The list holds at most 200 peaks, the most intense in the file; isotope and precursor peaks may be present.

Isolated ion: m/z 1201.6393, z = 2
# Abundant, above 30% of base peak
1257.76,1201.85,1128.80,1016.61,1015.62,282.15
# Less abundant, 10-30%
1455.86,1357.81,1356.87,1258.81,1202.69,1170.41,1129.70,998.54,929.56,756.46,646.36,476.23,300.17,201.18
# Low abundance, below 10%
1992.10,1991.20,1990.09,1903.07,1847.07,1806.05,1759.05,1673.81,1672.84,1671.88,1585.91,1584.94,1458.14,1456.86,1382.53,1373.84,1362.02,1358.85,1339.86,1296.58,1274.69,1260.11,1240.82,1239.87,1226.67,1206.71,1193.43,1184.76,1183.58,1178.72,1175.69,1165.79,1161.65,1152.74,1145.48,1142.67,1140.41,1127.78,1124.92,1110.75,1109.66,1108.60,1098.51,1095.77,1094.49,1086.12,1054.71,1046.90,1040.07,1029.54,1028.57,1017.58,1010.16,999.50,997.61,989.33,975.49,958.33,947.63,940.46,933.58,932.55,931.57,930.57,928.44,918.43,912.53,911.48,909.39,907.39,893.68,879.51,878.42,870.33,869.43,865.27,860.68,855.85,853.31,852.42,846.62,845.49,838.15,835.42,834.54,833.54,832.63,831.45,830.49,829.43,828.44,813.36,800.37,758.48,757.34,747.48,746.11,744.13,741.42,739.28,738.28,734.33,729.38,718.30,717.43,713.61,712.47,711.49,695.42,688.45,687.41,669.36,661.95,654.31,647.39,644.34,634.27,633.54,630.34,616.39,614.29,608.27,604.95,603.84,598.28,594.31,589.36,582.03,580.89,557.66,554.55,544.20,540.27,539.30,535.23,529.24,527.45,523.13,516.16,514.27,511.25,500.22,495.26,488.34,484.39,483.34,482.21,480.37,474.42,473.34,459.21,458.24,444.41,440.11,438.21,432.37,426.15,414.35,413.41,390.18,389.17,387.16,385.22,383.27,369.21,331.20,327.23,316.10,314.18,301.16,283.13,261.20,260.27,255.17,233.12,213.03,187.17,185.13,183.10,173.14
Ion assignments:
- y2, 260.27
- y4, 476.23
- y5, 589.36
- y6, 646.36
- y7, 717.43
- y8, 831.45
- y9, 918.43
- y10, 1015.62
- y11, 1128.80
- y12, 1257.76
- y13, 1356.87
- y14, 1455.86
- y15, 1584.94
- y16, 1671.88
- y17, 1759.05
- y19, 1903.07
- y20, 1990.09
- b2, 201.18
- b3, 300.17
- b4, 413.41
- b7, 644.34
- b10, 947.63
- b13, 1274.69
- y10-H2O, 997.61
- y10-NH3, 998.54
- b2-H2O, 183.10
- b3-H2O, 282.15
- b6-H2O, 539.30
- b9-H2O, 800.37
- b10-H2O, 929.56
- b11-H2O, 1028.57
- a2, 173.14
- a7, 616.39
- y6 M+1, 647.39
- y7 M+1, 718.30
- b10-H2O M+1, 930.57
- y10-NH3 M+1, 999.50
- y10 M+1, 1016.61
- b11-H2O M+1, 1029.54
- y11 M+1, 1129.70
- y12 M+1, 1258.81
- y13 M+1, 1357.81
- y14 M+1, 1456.86
- y15 M+1, 1585.91
- y16 M+1, 1672.84
- y20 M+1, 1991.20
Match: VTVISGSSSEVVELPSNAGLTDLK
Estimated probability: 99%
Theoretical neutral mass: 2401.2588 Da; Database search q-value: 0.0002; Species: Trypanosoma brucei; Neutral mass: 2401.264 Da; Order not shown by the fragments: V1-T2, G6-S7, T21-D22, L23-K24

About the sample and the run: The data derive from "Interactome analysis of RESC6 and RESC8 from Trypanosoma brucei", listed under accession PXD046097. The sample was taken from Trypanosoma brucei. Sample details: strain: procyclic form 29-13; material: mitochondrial extract; extract: streptavidin pulldown of biotinylated proteins; genotype: RESC8-TurboID, RESC14 RNAi. Proteolytic enzyme: trypsin. Measured on Orbitrap Fusion Lumos (HCD). Fragment tolerance: 0.5 m/z.